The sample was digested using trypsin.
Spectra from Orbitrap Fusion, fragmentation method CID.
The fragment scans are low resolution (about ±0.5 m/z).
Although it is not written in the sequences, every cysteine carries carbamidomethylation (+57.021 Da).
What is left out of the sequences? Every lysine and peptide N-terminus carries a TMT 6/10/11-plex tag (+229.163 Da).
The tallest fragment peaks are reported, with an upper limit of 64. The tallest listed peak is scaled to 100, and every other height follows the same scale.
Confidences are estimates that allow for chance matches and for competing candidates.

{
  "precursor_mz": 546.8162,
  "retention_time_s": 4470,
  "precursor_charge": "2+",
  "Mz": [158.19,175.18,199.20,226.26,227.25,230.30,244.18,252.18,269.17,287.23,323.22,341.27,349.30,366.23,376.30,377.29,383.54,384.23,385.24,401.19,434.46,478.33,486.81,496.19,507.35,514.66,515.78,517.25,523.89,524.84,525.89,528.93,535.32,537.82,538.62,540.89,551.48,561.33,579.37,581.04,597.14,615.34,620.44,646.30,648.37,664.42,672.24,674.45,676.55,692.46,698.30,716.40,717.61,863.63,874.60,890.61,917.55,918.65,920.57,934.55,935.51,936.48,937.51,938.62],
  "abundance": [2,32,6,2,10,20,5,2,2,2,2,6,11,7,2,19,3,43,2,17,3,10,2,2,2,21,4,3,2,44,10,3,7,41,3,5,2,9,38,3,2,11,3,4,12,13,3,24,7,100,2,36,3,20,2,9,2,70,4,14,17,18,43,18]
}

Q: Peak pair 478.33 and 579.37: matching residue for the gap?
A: Delta = 101.04; match: threonine (T) (residue mass 101.05).

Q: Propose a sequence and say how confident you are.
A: FTTIPER
How sure: 99%

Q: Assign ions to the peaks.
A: b(4) = 692.46, b(6) = 918.65, y(3)-NH3 = 384.23, p-H2O++ = 537.82, b(3) = 579.37, y(6) = 716.40, y(1) = 175.18, b(4)-H2O = 674.45, b(1) = 377.29, y(3) = 401.19, a(4) = 664.42, y(5) = 615.34, a(1) = 349.30, b(2) = 478.33, b(3)-H2O = 561.33, y(3)-NH3 isotope = 385.24